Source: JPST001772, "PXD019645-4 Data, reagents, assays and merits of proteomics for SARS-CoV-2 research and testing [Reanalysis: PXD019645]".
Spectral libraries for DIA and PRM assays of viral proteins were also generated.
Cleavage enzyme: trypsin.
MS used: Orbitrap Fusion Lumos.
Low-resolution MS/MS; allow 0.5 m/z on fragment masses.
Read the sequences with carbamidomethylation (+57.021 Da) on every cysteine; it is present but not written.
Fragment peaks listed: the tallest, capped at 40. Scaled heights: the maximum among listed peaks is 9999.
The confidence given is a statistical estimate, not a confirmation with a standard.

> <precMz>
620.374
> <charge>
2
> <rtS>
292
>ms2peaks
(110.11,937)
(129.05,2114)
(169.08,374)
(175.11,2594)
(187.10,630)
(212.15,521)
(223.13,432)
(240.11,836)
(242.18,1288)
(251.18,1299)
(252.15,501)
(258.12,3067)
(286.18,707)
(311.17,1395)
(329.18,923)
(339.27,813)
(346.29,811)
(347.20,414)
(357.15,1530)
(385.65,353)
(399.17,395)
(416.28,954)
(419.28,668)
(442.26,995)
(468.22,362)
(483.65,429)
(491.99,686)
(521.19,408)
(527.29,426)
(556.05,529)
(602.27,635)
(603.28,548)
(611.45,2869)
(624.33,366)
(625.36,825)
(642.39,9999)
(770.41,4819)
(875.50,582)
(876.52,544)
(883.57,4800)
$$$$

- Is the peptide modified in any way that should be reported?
  No, none to report.

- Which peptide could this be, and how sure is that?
  EGAVLKPELKR (very strong)

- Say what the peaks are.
    642.39 y5
  770.41 y6
  883.57 y7
  258.12 b3
  611.45 p-H2O++
  175.11 y1
  357.15 b4
  442.26 y7++ or a5
  416.28 y3
  329.18 a4
  240.11 b3-H2O
  625.36 y5-NH3
  339.27 b4-H2O or b7-H2O++
  286.18 y2-NH3
  491.99 y8++
  187.10 b2
  556.05 y10++
  169.08 b2-H2O
  624.33 y5-H2O
  385.65 y6++